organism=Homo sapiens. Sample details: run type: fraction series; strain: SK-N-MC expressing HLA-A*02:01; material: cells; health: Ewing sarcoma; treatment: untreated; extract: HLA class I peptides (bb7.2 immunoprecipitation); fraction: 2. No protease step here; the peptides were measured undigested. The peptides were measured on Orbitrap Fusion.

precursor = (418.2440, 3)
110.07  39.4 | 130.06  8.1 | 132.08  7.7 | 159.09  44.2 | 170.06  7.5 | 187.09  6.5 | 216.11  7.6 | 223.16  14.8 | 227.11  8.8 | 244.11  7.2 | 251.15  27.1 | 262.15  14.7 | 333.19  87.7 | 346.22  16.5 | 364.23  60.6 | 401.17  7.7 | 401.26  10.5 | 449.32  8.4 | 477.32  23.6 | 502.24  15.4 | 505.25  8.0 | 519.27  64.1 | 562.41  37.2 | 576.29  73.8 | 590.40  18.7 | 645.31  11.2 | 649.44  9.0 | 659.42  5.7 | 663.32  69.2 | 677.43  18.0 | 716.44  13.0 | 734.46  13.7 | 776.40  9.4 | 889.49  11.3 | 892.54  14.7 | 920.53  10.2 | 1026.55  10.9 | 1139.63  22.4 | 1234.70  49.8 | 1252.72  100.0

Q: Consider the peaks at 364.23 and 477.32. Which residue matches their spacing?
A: For a gap of 113.09, the match is leucine or isoleucine (L/I), with residue mass 113.08.

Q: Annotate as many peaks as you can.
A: 110.07 immonium H; 159.09 immonium W; 216.11 internal GW-CO; 223.16 internal LH-CO; 244.11 internal GW; 251.15 internal LH; 333.19 y3; 346.22 b3-H2O; 364.23 b3; 449.32 a4; 477.32 b4; 502.24 y4-NH3; 519.27 y4; 562.41 a5; 576.29 y5; 590.40 b5; 645.31 y6-H2O; 649.44 a6; 659.42 b6-H2O; 663.32 y6; 677.43 b6; 716.44 b7-H2O; 734.46 b7; 776.40 y7; 889.49 y8; 892.54 a8; 920.53 b8; 1026.55 y9; 1139.63 y10; 1252.72 prec

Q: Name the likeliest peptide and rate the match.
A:
1. LLHLLSGWSRA (99%)

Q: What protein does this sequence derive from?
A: UL16-binding protein 1 (ULBP1, Q9BZM6), residues 15 to 25.

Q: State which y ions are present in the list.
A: y3, y4, y5, y6, y7, y8, y9 and y10.

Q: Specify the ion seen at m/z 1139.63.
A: The annotation at m/z 1139.63 is y10, which stands for the last 10 residues (LHLLSGWSRA), charge 1+.